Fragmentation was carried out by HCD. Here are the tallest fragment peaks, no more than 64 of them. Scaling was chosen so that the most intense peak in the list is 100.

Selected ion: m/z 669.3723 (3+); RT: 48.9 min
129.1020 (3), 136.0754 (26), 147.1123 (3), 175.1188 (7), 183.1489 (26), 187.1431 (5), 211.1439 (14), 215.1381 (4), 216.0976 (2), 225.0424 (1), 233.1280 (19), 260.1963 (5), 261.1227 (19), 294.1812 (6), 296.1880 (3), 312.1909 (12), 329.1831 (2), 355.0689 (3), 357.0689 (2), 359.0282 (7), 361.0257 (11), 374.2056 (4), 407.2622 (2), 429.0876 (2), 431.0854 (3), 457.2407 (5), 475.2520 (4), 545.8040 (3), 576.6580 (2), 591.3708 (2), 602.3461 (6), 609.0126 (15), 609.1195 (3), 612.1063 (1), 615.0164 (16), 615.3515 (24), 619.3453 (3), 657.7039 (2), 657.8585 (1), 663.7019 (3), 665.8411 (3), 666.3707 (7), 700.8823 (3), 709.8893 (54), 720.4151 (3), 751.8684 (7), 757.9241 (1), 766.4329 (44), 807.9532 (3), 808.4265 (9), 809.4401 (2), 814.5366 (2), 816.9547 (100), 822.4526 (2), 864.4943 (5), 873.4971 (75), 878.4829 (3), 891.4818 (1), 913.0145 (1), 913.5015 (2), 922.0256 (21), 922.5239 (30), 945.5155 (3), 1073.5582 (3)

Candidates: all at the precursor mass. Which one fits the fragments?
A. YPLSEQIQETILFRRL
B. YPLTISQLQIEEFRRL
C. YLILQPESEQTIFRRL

Answer: B, YPLTISQLQIEEFRRL. Matched b and y ions stand at 7 for A, 14 for B and 4 for C.

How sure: confident
Fragment annotation:
136.0754: Imm-Y
183.1489: internal-PL-CO
187.1431: internal-LT-CO
211.1439: internal-PL
215.1381: internal-LT
216.0976: internal-SQ
233.1280: a2
261.1227: b2
294.1812: internal-PLT-H2O
296.1880: y4++
312.1909: internal-PLT
329.1831: internal-ISQ
374.2056: b3
457.2407: b4-H2O
475.2520: b4
545.8040: y8++
591.3708: y4
602.3461: y9++
615.0164: y15+++
615.3515: y15+++ isotope
657.8585: y10-NH3++
663.7019: precursor-NH3+++
666.3707: y10++
700.8823: y11-H2O++
709.8893: y11++
720.4151: y5
757.9241: y12-NH3++
766.4329: y12++
807.9532: y13-H2O++
816.9547: y13++
864.4943: y14-H2O++
873.4971: y14++
913.0145: y15-H2O++
913.5015: y15-NH3++
922.0256: y15++
922.5239: y15++ isotope
945.5155: y7-NH3
1073.5582: y8-NH3